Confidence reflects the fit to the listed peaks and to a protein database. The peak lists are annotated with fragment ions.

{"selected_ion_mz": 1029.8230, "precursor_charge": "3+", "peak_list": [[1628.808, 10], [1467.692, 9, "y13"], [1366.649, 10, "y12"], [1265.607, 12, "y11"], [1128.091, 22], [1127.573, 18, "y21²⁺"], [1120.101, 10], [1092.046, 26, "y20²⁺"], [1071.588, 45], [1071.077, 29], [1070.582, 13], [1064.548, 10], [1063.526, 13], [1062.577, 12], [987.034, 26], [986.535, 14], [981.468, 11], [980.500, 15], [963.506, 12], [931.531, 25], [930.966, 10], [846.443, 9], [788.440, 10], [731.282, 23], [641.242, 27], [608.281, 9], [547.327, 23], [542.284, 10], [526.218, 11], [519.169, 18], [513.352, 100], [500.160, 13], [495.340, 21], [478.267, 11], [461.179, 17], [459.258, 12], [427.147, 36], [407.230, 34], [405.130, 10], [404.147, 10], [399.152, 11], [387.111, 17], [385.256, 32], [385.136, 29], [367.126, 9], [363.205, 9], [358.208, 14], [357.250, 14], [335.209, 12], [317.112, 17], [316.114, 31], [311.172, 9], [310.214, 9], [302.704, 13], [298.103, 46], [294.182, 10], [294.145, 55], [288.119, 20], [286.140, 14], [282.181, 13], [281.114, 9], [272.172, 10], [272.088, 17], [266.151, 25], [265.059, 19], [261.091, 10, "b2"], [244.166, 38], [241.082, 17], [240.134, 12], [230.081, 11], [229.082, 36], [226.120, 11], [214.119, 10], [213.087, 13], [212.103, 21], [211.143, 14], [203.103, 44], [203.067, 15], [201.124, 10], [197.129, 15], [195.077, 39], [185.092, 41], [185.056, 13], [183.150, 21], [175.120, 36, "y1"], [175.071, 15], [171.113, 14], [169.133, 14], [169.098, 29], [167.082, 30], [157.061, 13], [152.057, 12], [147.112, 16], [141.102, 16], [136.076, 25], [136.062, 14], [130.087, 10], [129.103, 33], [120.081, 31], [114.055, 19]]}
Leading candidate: MEPS[Phospho]PVLAPITTTTTTTTTEETQKEGSR, probability 0.90
Elemental formula: C125H212N33O53PS
Error: +3.4 ppm
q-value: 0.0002
Protein: LAlv9 family protein (NCU07023, V5IMN4)
Observed mass: 3086.447 Da
Order taken from the database: M1-E2, P3-L7, P9-T15, T18-S27

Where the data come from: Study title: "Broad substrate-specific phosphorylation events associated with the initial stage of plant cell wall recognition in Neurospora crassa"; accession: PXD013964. Sample from Neurospora crassa. Conditions of this sample: strain: FGSC 2489; genotype: wild type; medium: Vogel's salts, pre-grown on 2% sucrose; treatment: glucomannodextrins; dose: 2 mM; time: 2 minute; extract: IMAC phosphopeptide enrichment. Digestion: trypsin. Instrument | Q Exactive.